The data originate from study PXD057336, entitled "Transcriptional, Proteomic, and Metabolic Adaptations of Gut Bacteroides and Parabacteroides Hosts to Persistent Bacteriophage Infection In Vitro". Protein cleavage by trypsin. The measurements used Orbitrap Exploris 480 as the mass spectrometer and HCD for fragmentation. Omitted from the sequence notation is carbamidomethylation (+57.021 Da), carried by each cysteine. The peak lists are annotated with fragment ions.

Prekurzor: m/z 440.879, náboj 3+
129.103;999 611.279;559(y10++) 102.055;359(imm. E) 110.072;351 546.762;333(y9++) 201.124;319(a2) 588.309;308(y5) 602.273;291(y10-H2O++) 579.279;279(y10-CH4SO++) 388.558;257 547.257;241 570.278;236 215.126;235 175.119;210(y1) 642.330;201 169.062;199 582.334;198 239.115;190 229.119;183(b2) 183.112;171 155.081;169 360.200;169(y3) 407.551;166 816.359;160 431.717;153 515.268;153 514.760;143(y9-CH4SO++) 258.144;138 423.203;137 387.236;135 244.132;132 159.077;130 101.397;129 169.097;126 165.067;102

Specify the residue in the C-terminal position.
Arginine [R].

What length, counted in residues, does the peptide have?
11 residues.

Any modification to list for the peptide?
Yes, it has oxidation on M3.

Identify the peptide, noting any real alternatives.
VEM(ox)NDKDLGQR (near certain)

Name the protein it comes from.
Transglutaminase-like domain-containing protein (DWZ32_04505, A0AB37MC55, Bacteroides intestinalis), residues 150 to 160; the same sequence is also encoded elsewhere (other genes: 5).

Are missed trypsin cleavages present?
The sequence shows 1: after K6.